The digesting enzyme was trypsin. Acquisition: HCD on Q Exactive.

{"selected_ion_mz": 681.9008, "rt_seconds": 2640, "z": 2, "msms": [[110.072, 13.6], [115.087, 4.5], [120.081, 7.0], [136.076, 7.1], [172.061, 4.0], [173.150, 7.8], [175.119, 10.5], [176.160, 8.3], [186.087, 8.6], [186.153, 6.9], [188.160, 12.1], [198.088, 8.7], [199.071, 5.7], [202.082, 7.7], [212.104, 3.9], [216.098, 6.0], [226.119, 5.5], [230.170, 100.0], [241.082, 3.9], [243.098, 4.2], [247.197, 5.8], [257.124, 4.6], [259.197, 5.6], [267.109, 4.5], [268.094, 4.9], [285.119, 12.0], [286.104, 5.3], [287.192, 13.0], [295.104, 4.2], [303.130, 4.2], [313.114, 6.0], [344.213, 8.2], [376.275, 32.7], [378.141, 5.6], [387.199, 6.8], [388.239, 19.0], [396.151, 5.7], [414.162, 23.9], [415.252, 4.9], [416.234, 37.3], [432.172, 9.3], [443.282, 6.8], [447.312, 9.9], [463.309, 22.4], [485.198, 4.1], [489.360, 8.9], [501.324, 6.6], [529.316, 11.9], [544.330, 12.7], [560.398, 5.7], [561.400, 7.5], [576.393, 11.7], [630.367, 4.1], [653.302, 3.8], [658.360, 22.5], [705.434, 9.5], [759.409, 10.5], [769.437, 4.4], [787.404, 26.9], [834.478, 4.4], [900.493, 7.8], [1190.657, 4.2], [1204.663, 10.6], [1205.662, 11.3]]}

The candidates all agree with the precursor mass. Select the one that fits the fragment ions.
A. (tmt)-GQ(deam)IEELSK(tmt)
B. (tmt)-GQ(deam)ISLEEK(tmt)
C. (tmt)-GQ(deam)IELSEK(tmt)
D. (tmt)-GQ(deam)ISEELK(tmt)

Option A: (tmt)-GQ(deam)IEELSK(tmt). Ion types: b and y; matched: 11 for A, 5 for B, 7 for C and 6 for D.

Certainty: 99%
Peak assignments:
tag ion 230.170
b2 416.234
y1 376.275
b5 787.404
b4 658.360
y2 463.309
a2 388.239
b1 287.192
b3 529.316
y3 576.393
a5 759.409
y4 705.434
y4-H2O++ 344.213
b6 900.493
a3 501.324
a1 259.197
y5 834.478
a4 630.367